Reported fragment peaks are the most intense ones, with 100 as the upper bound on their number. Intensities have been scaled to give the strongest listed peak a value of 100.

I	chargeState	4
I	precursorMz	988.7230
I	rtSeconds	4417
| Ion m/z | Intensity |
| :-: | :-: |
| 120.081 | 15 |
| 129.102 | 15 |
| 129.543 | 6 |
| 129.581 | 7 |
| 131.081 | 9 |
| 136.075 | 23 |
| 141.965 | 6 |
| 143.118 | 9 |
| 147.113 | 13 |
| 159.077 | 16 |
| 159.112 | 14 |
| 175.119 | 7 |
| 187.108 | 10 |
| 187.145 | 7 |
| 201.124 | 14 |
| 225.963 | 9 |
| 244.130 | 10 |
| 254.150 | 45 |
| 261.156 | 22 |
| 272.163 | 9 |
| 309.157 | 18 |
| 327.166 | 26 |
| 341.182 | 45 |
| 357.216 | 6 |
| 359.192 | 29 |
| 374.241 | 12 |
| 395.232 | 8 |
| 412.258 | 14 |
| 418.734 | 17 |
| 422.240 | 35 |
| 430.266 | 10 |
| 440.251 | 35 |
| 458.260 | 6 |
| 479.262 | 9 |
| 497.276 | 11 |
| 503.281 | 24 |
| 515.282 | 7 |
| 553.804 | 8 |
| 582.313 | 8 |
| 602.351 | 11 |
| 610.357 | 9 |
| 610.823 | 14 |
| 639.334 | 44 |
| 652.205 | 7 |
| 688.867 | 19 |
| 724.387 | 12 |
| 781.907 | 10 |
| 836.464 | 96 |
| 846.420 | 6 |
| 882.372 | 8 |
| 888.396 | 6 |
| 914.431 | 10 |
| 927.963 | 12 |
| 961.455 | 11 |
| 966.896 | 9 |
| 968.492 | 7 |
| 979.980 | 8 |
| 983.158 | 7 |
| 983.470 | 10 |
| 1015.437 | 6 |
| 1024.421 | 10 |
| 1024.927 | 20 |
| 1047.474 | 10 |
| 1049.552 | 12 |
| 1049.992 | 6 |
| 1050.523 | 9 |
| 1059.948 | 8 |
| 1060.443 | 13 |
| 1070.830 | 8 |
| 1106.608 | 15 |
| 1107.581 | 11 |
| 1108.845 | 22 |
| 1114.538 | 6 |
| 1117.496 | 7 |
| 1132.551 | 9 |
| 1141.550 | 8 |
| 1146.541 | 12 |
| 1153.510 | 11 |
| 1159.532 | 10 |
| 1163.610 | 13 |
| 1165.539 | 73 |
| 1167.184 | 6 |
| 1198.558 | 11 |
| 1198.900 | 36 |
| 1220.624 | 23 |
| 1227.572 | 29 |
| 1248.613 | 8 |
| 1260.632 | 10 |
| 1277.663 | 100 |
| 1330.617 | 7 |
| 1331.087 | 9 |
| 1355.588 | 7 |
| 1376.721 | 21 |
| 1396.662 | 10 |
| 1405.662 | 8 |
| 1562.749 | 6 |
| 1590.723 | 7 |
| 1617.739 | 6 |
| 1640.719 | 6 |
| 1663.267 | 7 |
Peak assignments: 120.081 imm(F) | 129.102 y1-18 | 131.081 y2(2+) | 136.075 imm(Y) | 147.113 y1 | 159.077 b2 | 159.112 SV-28 internal | 187.108 SV internal | 201.124 IS internal | 244.130 y2-17 | 254.150 b3-18 | 261.156 y2 | 272.163 b3 | 341.182 b4-18 | 357.216 y3-17 | 359.192 b4 | 374.241 y3 | 418.734 y7(2+) | 430.266 a5 | 440.251 b5-18 | 458.260 b5 | 479.262 HVEI internal | 497.276 b6-18 | 503.281 y4 | 515.282 b6 | 553.804 y11(2+) | 582.313 y12(2+) | 602.351 y5 | 610.357 b7-18 | 610.823 y13(2+) | 639.334 y14(2+) | 688.867 y15(2+) | 724.387 y16(2+) | 781.907 y17(2+) | 836.464 y7 | 846.420 y18(2+) | 927.963 y19(2+) | 983.470 b18-17(2+) | 1049.992 y21(2+) | 1106.608 y11 | 1108.845 y31(3+) | 1117.496 b33(3+) | 1146.541 y32(3+) | 1163.610 y12 | 1165.539 y33(3+) | 1198.558 y34(3+) | 1198.900 y34(3+) iso1 | 1220.624 y13 | 1227.572 y35(3+) | 1260.632 y14-17 | 1277.663 y14 | 1376.721 y15
Possible peptides:
1. GTISVGIDATDLFDRYEEDYEDAVGGGGGGVPHVEINK (prob. 0.99)
Modifications: none; Molecular formula: C171H259N45O63; Calculated mass: 3950.8446 Da; Error: +4.6 ppm; Matched intensity: 70%; Bonds covered: 22 of 37; Measured neutral mass: 3950.863 Da

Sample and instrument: The sample analysed here came from Scophthalmus maximus. The sample: material: liver lipid droplets; time: 48 hours post-injection; treatment: PBS injection (control). Proteins were proteolysed with trypsin. The fragmentation method was HCD, and the measurements were made on Q Exactive HF.